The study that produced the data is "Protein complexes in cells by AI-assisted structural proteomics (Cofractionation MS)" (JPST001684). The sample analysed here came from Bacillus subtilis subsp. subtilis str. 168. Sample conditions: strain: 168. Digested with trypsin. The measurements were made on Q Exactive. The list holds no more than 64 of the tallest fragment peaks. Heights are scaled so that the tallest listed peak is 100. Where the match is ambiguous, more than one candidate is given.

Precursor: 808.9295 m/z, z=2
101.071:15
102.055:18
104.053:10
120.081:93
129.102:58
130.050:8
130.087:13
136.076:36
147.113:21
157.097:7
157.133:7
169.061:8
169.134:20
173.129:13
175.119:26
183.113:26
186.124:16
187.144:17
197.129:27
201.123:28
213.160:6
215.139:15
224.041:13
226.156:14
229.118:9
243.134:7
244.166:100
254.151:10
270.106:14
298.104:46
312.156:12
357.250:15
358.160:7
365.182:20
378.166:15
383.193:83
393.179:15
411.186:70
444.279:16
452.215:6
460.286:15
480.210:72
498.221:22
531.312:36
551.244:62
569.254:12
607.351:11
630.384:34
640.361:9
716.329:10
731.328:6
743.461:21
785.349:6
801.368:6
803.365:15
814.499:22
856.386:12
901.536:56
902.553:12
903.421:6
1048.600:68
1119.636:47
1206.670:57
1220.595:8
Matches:
* (-17.03)-QGEISAFSAIVSSLPK [99%]
Elemental formula: C73H117N17O24
Matched intensity: 79%
Bonds covered: 14 of 15
Taxon: Bacillus subtilis
Precursor neutral mass: 1615.844 Da
Stretches of unproven order: Q1-G2
Labelled peaks: 101.071 Q immonium, 102.055 E immonium, 120.081 F immonium, 129.102 y1-H2O+, 130.087 y1-NH3+, 147.113 y1+, 169.061 b2+, 173.129 internal IS-CO, 183.113 internal IS-H2O, 201.123 internal IS, 213.160 internal IV, 215.139 internal EI-CO, 226.156 y2-H2O+, 243.134 internal EI, 244.166 y2+, 270.106 a3+, 298.104 b3+, 357.250 y3+, 383.193 a4+, 393.179 b4-H2O+, 411.186 b4+, 444.279 y4+, 480.210 b5-H2O+, 498.221 b5+, 531.312 y5+, 551.244 b6-H2O+, 569.254 b6+, 630.384 y6+, 716.329 b7+, 743.461 y7+, 785.349 b8-H2O+, 803.365 b8+, 814.499 y8+, 856.386 b9-H2O+, 901.536 y9+, 1048.600 y10+, 1119.636 y11+, 1206.670 y12+